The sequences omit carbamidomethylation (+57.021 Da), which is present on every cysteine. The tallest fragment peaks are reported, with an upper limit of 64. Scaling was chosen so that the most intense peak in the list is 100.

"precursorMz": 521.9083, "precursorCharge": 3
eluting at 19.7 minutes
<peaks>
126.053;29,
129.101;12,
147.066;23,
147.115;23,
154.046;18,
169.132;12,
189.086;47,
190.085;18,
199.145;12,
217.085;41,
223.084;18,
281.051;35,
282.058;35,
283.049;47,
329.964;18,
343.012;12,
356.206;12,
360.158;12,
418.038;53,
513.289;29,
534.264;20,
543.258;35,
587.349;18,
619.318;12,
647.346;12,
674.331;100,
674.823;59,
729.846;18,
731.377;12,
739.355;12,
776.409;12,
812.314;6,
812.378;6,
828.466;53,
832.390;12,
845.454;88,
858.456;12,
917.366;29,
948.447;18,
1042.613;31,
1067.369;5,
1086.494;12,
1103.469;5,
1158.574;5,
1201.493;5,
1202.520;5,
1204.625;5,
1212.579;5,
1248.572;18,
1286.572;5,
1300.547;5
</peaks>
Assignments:
  147.115 y1
  534.264 y4
  647.346 y5
  776.409 y6
  948.447 y8
  543.258 y9^2+
  1248.572 y10
  674.331 y11^2+
  217.085 b2
  917.366 b8
  729.846 y12-18^2+
  1300.547 b11-18
  189.086 a2
Ranking:
#1 SEVYHGDEICQVK 99%
Precursor mass error: -0.3 ppm; Intensity explained: 33%; Bond coverage: 8 of 12; Protein match: Uncharacterized protein LOC101504472 (LOC101504472, A0A1S2XWM2); Residues: 12-24; Protein's organism: Cicer arietinum; Residues the ladder does not order: S1-E2, G6-D7, C10-V12

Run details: Sample: Cicer arietinum. The protease used was trypsin. Spectra from TripleTOF 6600.